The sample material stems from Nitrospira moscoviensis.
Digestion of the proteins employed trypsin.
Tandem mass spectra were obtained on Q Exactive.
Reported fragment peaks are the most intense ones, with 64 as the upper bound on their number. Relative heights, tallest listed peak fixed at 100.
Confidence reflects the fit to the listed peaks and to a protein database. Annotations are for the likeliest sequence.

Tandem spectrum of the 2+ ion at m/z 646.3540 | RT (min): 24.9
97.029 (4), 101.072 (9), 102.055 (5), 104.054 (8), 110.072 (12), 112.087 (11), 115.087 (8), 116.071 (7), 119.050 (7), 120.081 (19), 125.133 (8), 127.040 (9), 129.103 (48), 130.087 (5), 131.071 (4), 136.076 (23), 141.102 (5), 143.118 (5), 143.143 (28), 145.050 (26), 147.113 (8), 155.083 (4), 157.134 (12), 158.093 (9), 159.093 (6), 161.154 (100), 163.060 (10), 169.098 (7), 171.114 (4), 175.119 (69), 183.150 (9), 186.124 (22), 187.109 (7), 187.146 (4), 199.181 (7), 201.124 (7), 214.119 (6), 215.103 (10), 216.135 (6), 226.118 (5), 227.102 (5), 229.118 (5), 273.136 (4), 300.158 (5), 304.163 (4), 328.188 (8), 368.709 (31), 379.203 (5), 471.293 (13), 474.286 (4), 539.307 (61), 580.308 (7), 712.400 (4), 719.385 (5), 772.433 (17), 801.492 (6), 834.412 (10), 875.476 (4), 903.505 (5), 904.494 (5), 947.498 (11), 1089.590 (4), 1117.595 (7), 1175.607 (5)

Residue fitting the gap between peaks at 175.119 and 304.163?
The step is 129.044; glutamate (E) has residue mass 129.043 and matches it.

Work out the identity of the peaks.
* 175.12 = y1
* 539.31 = y8^2
* 368.71 = y5^2
* 136.08 = imm. Y
* 947.50 = y7-NH3
* 112.09 = imm. R-NH3
* 834.41 = y6-NH3
* 215.10 = b2
* 158.09 = y1-NH3
* 328.19 = b3
* 580.31 = y4
* 187.11 = a2
* 1117.60 = b9
* 1175.61 = y9-NH3
* 102.06 = imm. E
* 719.39 = y5-NH3
* 712.40 = b6
* 1089.59 = a9
* 304.16 = y2

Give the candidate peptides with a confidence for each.
- VDILDRYIER: 0.99

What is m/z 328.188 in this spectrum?
Ion: b3. m/z: 328.188. Corresponds to the first 3 residues (VDI), charge 1+.

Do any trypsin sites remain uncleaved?
Yes; the enzyme missed 1, after R6.